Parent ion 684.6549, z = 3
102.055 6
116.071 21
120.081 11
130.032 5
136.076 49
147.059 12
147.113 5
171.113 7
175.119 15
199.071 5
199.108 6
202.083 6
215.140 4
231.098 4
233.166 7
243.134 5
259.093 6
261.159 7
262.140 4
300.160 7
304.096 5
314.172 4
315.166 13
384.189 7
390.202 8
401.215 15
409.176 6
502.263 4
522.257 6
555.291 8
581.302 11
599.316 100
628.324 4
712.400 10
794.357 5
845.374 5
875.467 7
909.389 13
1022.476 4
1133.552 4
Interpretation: NSLIEAVC[+71.0371]ELDE[+14.0157]ELM[+15.9949]DK
Confidence: 20%
Alternatives: NSLIEAVC[+71.0371]ELDEE[+14.0157]LM[+15.9949]DK, 20%
The peaks do not settle the modification site.
Neutral mass: 2050.943 Da
Labelled peaks for the leading candidate:
102.055 6 immonium E
116.071 21 none
120.081 11 none
130.032 5 none
136.076 49 none
147.059 12 none
147.113 5 y1
171.113 7 none
175.119 15 none
199.071 5 none
199.108 6 none
202.083 6 b2
215.140 4 none
231.098 4 none
233.166 7 none
243.134 5 none
259.093 6 none
261.159 7 none
262.140 4 y2
300.160 7 none
304.096 5 none
314.172 4 none
315.166 13 b3
384.189 7 none
390.202 8 none
401.215 15 none
409.176 6 y3
502.263 4 none
522.257 6 y4
555.291 8 none
581.302 11 none
599.316 100 none
628.324 4 b6
712.400 10 none
794.357 5 y6
845.374 5 none
875.467 7 none
909.389 13 y7
1022.476 4 y8
1133.552 4 none

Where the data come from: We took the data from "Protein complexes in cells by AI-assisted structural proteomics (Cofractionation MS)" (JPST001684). This sample is of Bacillus subtilis subsp. subtilis str. 168 origin. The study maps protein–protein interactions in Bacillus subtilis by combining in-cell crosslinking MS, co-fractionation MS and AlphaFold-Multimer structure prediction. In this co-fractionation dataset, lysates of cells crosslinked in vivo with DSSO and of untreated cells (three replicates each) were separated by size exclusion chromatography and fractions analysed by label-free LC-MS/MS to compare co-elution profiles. Conditions of this sample: strain: 168. Peptides were produced with trypsin as the protease. The mass spectrometer was Q Exactive.